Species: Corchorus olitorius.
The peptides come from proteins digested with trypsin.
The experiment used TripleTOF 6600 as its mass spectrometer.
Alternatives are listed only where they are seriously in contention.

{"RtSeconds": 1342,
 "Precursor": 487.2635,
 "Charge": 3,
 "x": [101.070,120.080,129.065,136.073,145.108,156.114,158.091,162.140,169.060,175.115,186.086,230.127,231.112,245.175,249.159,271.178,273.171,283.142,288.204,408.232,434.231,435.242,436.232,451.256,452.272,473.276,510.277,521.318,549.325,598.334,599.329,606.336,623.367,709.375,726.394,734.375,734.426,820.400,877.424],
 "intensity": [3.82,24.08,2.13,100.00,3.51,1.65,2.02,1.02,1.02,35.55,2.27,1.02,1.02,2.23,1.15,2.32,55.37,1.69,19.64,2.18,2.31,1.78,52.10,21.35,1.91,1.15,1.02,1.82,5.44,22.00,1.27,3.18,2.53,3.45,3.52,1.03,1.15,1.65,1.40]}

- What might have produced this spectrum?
  #1 [+144.1021]-QYLGQQFYLR	99%

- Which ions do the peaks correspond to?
  175.115 (y1), 288.204 (y2), 451.256 (y3), 598.334 (y4), 726.394 (y5), 273.171 (b1), 436.232 (b2), 549.325 (b3), 606.336 (b4), 734.375 (b5), 158.091 (y1-17), 271.178 (y2-17), 434.231 (y3-17), 709.375 (y5-17), 245.175 (a1), 408.232 (a2), 521.318 (a3), 186.086 (GQ internal), 101.070 (imm(Q)), 120.080 (imm(F)), 136.073 (imm(Y)), 145.108 (whole tag), 599.329 (y4 isotope)

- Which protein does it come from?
  Multicopper oxidase, type 1 (COLO4_31793, A0A1R3H3K4), residues 501 to 510 (other genes whose proteins hold it: 2).

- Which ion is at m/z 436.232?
  m/z 436.232, ion b2, the first 2 residues (QY), charge 1+.

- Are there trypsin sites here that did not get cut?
  Count: 0.